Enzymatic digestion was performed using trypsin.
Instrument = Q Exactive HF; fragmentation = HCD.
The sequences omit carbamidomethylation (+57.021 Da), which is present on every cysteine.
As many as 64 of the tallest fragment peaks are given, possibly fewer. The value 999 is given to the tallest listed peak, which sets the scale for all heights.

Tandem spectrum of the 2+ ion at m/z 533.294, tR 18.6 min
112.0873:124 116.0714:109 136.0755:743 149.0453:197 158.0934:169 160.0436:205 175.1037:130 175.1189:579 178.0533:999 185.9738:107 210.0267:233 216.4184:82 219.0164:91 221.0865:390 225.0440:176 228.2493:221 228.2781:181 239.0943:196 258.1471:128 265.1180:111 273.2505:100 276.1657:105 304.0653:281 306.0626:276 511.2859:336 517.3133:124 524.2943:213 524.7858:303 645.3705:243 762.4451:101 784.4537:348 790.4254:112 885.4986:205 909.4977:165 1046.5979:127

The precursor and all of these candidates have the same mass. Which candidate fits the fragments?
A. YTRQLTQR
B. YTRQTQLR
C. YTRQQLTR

C, sequence YTRQQLTR. b and y ions with a match: 4 for A, 4 for B and 6 for C.

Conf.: 98%
Explained peaks:
175.12 → y1
276.17 → y2
517.31 → y4
645.37 → y5
265.12 → b2
790.43 → b6
158.09 → y1-NH3
784.45 → y6-NH3
885.50 → y7-NH3
524.29 → precursor-H2O(2+)
524.79 → precursor-NH3(2+)
112.09 → Imm-R-NH3
136.08 → Imm-Y